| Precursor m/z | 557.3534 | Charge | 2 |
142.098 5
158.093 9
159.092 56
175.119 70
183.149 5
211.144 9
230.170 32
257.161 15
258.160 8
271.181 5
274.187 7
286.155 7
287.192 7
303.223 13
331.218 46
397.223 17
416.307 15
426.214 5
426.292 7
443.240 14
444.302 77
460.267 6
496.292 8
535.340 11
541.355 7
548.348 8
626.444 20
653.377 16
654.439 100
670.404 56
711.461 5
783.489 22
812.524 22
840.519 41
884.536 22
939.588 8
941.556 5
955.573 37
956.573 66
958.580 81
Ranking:
1. (+229.16)-TLPIWVR | 0.50
2. (+229.16)-TIPLWVR | 0.50
These differ only by I and L, which have the same mass.
Fragment annotation (top candidate):
142.098 5 = none
158.093 9 = y_1-17
159.092 56 = Imm-W
175.119 70 = y_1
183.149 5 = internal LP-28
211.144 9 = internal LP
230.170 32 = tag ion
257.161 15 = y_2-17
258.160 8 = internal WV-28
271.181 5 = none
274.187 7 = y_2
286.155 7 = internal WV
287.192 7 = none
303.223 13 = a_1
331.218 46 = b_1
397.223 17 = internal PIW
416.307 15 = a_2
426.214 5 = none
426.292 7 = b_2-18
443.240 14 = y_3-17
444.302 77 = b_2
460.267 6 = y_3
496.292 8 = internal PIWV
535.340 11 = none
541.355 7 = b_3
548.348 8 = precursor-18^2
626.444 20 = a_4
653.377 16 = y_5-17
654.439 100 = b_4
670.404 56 = y_5
711.461 5 = none
783.489 22 = y_6
812.524 22 = a_5
840.519 41 = b_5
884.536 22 = none
939.588 8 = b_6
941.556 5 = none
955.573 37 = none
956.573 66 = none
958.580 81 = none

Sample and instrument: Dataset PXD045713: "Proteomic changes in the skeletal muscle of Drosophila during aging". The sample originates from Drosophila melanogaster. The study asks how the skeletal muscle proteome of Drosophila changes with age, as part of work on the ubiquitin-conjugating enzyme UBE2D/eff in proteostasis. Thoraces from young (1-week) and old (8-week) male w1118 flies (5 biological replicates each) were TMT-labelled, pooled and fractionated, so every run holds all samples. Conditions of this sample: run type: fraction series; strain: w1118; material: thorax (skeletal muscle), male; mixed conditions: age 1 week and 8 weeks; fraction: 14. Enzyme used for proteolysis: trypsin. Measured on Orbitrap Fusion (HCD).